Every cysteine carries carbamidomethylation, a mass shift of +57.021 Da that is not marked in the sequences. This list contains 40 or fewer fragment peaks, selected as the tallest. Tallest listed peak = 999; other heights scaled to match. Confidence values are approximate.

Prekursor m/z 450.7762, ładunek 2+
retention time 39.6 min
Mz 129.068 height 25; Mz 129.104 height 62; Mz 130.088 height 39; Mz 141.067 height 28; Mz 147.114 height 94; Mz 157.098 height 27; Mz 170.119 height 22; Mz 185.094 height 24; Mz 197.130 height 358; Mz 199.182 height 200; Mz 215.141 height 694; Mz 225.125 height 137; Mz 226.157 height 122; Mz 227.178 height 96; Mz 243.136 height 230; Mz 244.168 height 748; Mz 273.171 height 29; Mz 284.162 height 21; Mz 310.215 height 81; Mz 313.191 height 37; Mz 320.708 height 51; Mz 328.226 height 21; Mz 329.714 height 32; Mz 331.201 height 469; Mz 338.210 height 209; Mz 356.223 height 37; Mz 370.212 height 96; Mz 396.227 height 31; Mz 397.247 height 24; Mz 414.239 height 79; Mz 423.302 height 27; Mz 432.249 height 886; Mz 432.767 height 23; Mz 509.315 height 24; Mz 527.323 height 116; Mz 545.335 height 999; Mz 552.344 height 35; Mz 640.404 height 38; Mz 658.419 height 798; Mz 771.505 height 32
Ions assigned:
m/z 147.114: y1
m/z 244.168: y2
m/z 331.201: y3
m/z 432.249: y4
m/z 545.335: y5
m/z 273.171: y5²⁺
m/z 658.419: y6
m/z 329.714: y6²⁺
m/z 771.505: y7
m/z 243.136: b2
m/z 356.223: b3
m/z 129.104: y1-H2O
m/z 130.088: y1-NH3
m/z 226.157: y2-H2O
m/z 313.191: y3-H2O
m/z 414.239: y4-H2O
m/z 527.323: y5-H2O
m/z 640.404: y6-H2O
m/z 320.708: y6-H2O²⁺
m/z 225.125: b2-H2O
m/z 338.210: b3-H2O
m/z 552.344: b5-H2O
m/z 215.141: a2
m/z 328.226: a3
m/z 157.098: SP-CO internal
m/z 185.094: SP internal
m/z 199.182: LL-CO internal
m/z 227.178: LL internal
Plausible peptides:
* ELLLTSPK (0.99)
PTMs: none | Precursor mass error: +5.6 ppm | Bonds covered: 7 of 7 | Taxon: Homo sapiens

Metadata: Biological source: Homo sapiens. Digestion enzyme: trypsin. Acquired with HCD fragmentation.